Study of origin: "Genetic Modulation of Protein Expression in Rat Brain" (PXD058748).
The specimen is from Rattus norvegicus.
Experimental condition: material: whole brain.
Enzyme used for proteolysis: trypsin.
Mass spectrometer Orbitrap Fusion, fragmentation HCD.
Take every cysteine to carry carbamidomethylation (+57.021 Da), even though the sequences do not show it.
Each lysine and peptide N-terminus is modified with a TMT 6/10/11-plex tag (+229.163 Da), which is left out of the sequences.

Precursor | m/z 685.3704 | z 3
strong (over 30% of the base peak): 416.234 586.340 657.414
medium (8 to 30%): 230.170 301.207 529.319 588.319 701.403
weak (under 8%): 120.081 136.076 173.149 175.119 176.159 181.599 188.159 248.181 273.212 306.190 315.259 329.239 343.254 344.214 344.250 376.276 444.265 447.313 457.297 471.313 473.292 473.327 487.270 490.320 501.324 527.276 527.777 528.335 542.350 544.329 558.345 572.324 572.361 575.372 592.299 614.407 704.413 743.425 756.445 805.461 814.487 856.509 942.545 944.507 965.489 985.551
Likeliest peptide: AATDLLQFCTEQAK
Est. probability: 0.99
Chemical formula: C84[13C]8H150N20[15N]2O28S | Explained intensity: 26% | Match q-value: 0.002 | Protein: Guanine nucleotide-binding protein subunit gamma (Gng14, D3ZVY9) | Protein's organism: Rattus norvegicus | Measured neutral mass: 2053.089 Da | Order not fixed by the main ion series: A2-T3
Ions assigned: 376.28: y1, 447.31: y2, 575.37: y3, 704.41: y4, 805.46: y5, 965.49: y6, 301.21: b1, 473.29: b3, 588.32: b4, 701.40: b5, 814.49: b6, 942.55: b7, 558.35: y3-NH3, 273.21: a1, 344.25: a2, 120.08: immonium F, 230.17: whole tag